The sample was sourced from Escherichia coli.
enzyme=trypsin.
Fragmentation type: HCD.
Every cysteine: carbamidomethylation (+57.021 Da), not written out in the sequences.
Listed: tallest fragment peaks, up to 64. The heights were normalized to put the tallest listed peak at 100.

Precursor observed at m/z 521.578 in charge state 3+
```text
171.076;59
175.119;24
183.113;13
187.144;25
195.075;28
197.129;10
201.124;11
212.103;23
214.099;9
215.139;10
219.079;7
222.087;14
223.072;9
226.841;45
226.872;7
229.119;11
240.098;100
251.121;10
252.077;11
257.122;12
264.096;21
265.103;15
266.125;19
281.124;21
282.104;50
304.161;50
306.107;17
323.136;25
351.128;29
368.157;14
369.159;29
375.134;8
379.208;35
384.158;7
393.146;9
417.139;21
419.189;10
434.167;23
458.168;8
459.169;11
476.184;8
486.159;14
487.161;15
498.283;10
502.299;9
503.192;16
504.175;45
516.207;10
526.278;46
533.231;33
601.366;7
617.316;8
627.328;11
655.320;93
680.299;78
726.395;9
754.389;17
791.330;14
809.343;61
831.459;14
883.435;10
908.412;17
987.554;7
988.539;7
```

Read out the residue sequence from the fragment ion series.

The precursor appears at m/z 521.578 with charge 3+; its neutral mass is 1561.712 Da.

Starting from water plus a proton (19.018), the y series reads from the C-terminus:
y1 175.119: +156.101 = R
y2 304.161: +129.042 = E
y3 419.189: +115.028 = D
y4 533.231: +114.042 = N
y5 680.299: +147.068 = F
y6 809.343: +129.044 = E
y7 908.412: +99.069 = V
Last y -> MH+ (whole peptide): 654.31 = a gap that this step does not resolve

Stepping through the b ions from the N-terminus, beginning from a proton (1.007):
b? 266.125: +265.118 = possibly H + Q
b? 379.208: +113.083 = L/I
b? 526.278: +147.070 = F
b? 655.320: +129.042 = E
b? 754.389: +99.069 = V
b? 883.435: +129.046 = E

Putting the steps together: <265.118>LFEVEFNDER. This is not a full sequence. L stands for leucine or isoleucine, which have the same mass.

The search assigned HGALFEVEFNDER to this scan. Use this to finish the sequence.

265.118 = HGA (calculated 265.117)
Calculated mass 1561.716 Da; observed 1561.712 Da.

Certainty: secure, 99%
Marked peaks:
  175.119 y1
  266.125 b3
  304.161 y2
  379.208 b4
  419.189 y3
  498.283 a5
  516.207 y4-NH3
  526.278 b5
  533.231 y4
  627.328 a6
  655.320 b6
  680.299 y5
  726.395 a7
  754.389 b7
  791.330 y6-H2O
  809.343 y6
  883.435 b8
  908.412 y7